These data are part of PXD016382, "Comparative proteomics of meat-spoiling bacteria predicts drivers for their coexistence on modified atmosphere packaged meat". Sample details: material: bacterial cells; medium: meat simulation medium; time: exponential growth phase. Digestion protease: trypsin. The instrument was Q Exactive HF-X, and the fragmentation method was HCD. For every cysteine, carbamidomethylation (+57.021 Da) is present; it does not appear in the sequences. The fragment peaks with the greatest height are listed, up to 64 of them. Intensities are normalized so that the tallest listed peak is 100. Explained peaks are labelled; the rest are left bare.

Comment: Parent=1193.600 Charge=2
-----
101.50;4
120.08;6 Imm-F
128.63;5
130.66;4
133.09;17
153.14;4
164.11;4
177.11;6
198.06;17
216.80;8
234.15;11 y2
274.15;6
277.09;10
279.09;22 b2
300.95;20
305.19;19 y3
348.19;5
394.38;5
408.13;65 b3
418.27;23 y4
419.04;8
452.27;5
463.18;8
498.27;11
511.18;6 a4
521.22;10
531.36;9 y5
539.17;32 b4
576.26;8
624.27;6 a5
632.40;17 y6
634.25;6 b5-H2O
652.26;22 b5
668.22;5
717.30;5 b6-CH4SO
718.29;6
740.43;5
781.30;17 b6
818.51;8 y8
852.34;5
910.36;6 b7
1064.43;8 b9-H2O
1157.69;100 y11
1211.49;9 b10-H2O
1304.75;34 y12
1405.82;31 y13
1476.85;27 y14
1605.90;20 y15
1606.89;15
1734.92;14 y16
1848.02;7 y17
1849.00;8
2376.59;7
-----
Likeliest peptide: M(+15.99)MEMLEEATFPIESVTLLASK [leaning] or MM(+15.99)EMLEEATFPIESVTLLASK [doubtful]
The fragments leave the site open.
From protein: Aspartate-semialdehyde dehydrogenase (asd, A0AAW8R7L7)
Species: Carnobacterium divergens